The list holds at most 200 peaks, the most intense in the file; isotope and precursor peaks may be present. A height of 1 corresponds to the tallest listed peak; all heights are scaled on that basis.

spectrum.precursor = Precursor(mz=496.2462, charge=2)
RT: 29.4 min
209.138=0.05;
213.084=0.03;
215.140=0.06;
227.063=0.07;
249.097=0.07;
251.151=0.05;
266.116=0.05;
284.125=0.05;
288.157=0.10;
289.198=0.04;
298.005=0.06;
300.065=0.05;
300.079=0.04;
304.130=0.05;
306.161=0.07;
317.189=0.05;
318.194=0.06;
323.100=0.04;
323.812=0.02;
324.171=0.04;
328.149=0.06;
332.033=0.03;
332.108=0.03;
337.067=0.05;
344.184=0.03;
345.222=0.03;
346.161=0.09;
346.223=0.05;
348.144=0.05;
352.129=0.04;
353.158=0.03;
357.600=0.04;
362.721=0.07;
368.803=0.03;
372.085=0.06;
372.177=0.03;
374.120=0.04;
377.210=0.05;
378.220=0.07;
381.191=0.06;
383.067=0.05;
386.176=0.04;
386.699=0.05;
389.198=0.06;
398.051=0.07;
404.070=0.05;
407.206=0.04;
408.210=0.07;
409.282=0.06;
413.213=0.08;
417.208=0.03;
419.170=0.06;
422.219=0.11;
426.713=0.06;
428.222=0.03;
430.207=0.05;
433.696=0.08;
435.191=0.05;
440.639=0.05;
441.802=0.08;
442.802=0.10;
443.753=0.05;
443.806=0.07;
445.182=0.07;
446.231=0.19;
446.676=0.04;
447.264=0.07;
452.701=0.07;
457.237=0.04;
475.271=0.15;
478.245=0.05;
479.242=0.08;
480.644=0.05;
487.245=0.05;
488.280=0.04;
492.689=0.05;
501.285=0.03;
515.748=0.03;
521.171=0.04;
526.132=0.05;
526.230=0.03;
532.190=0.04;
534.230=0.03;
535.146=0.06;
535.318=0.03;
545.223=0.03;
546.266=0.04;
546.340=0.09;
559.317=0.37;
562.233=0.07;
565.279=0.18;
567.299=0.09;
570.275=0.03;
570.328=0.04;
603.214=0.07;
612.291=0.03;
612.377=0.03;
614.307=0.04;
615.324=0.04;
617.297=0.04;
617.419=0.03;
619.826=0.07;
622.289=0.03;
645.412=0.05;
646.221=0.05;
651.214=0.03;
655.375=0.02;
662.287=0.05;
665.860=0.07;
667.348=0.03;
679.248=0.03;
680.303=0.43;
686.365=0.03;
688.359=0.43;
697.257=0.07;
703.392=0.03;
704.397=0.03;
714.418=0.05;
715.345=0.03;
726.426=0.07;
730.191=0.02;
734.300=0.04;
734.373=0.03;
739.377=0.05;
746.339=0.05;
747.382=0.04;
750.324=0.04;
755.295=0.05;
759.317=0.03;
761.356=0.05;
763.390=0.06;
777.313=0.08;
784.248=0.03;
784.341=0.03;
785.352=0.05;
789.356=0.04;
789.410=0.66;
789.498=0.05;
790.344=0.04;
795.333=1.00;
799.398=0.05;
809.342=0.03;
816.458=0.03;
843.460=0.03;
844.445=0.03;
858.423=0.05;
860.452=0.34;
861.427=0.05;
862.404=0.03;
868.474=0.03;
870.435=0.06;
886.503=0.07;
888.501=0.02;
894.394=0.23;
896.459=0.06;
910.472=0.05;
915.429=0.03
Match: MATELEAAR
Estimated confidence: near certain, 99%
Mods: none
Calculated mass: 990.4804 Da
Intensity explained: 22%
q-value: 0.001
Protein match: Acyl-CoA dehydrogenase, short-chain specific (CCNA_01412, A0A0H3C6G8)
Residues: 288-296
Cleavage: one end was not made by the enzyme
Explained peaks:
| m/z | ion |
|---|---|
| 317.189 | y3 |
| 446.231 | y4 |
| 559.317 | y5 |
| 688.359 | y6 |
| 789.410 | y7 |
| 860.452 | y8 |
| 304.130 | b3 |
| 546.266 | b5 |
| 746.339 | b7 |
| 428.222 | y4-H2O |
| 386.699 | y7-NH3 2+ |
| 422.219 | y8-NH3 2+ |
| 487.245 | precursor-H2O 2+ |
| 372.177 | int. ELE |

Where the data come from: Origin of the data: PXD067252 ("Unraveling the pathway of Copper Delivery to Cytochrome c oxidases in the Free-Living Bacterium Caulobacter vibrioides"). Sample source (organism): Caulobacter vibrioides NA1000. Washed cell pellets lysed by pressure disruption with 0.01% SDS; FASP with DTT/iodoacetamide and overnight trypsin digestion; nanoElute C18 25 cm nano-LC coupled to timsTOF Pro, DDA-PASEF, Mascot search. Recorded for this sample: strain: NA1000; material: whole cells. The protein sample was treated with trypsin for digestion. Note that the instrument was timsTOF Pro.